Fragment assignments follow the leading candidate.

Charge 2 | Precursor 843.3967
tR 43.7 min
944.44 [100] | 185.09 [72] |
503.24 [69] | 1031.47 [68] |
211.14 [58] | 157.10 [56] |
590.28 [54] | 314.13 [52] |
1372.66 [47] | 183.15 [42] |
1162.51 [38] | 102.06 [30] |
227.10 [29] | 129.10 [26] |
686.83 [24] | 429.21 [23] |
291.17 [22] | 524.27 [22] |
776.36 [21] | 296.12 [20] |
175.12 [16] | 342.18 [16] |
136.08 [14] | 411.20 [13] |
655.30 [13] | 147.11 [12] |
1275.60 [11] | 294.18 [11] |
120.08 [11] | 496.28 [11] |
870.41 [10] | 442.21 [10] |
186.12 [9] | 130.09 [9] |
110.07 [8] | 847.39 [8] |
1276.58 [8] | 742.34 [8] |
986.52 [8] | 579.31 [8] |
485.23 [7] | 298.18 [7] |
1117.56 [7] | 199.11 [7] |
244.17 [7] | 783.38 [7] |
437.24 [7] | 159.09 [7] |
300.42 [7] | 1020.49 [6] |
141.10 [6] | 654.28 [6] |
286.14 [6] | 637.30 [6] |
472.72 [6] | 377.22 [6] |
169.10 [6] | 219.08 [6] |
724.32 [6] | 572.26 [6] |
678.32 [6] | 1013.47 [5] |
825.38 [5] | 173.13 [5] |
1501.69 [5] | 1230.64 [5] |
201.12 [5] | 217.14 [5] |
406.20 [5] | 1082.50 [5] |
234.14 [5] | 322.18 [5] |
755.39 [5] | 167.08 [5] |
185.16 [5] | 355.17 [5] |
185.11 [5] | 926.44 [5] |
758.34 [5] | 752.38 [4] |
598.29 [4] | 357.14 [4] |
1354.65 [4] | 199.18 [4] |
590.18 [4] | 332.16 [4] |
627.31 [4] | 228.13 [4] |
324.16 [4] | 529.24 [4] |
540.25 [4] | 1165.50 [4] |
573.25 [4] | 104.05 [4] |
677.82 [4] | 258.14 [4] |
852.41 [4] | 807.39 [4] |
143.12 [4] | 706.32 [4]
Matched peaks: imm E 102.06 | imm M 104.05 | y1-H2O 129.10 | y1-NH3 130.09 | PA-CO internal 141.10 | y1 147.11 | a2 157.10 | imm W 159.09 | b2-H2O 167.08 | PA internal 169.10 | PL-CO internal 183.15 | b2 185.09 | PE-CO internal 199.11 | PL internal 211.14 | MS internal 219.08 | PE internal 227.10 | y2 234.14 | a3 286.14 | y3 291.17 | b3-H2O 296.12 | b3 314.13 | PEP internal 324.16 | LMS internal 332.16 | PAW internal 355.17 | SPDG internal 357.14 | y4 406.20 | PLMS internal 429.21 | PEPL internal 437.24 | SPAW internal 442.21 | y9 2+ 472.72 | y5-H2O 485.23 | a5 496.28 | y5 503.24 | b5 524.27 | y6-H2O 572.26 | y6-NH3 573.25 | y6 590.28 | b6-H2O 637.30 | PAWSPD internal 654.28 | b6 655.30 | y13-H2O 2+ 677.82 | y13-NH3 2+ 678.32 | y13 2+ 686.83 | b7-H2O 724.32 | b7 742.34 | y7-H2O 758.34 | y7 776.36 | y8 847.39 | y9-H2O 926.44 | y9 944.44 | y10-H2O 1013.47 | y10 1031.47 | y11 1162.51 | y12 1275.60 | y13 1372.66 | y14 1501.69
What it could be:
- SPEPLMSPAWSPDGSK	firm, 99%
Monoisotopic mass: 1684.7767 Da
Precursor mass error: +1.3 ppm
Share of listed intensity explained: 79%
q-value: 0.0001
Neutral mass: 1684.779 Da

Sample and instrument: Digest: trypsin. Run on Q Exactive HF.